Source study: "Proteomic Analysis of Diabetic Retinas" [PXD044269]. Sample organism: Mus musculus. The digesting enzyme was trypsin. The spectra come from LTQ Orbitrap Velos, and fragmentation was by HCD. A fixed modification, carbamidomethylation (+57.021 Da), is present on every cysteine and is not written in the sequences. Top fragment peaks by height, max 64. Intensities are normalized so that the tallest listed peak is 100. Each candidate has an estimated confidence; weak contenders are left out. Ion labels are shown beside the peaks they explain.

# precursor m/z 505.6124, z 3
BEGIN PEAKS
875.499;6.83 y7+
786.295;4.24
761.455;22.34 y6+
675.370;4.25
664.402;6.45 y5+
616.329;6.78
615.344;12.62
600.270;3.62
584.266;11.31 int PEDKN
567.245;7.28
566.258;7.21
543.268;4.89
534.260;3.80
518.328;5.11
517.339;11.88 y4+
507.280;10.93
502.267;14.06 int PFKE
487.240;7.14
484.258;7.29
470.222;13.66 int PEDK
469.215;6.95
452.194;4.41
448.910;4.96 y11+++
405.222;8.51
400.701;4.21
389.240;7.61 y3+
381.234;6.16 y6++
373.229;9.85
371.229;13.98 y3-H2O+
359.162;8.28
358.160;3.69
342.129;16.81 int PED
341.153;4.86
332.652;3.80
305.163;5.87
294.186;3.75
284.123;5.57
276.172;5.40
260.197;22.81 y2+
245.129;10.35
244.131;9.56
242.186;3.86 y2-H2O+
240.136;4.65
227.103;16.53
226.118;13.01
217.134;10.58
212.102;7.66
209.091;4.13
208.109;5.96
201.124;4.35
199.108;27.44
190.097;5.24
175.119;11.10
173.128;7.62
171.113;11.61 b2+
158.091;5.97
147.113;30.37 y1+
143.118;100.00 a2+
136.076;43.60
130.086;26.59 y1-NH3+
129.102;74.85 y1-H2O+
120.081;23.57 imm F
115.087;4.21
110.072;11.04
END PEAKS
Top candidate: GIPEDKNPFKELK
Certainty: near certain
Chemical formula: C69H111N17O21; Calculated mass: 1513.8140 Da; Explained intensity: 54%; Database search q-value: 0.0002; Organism: Mus musculus; Observed mass: 1513.815 Da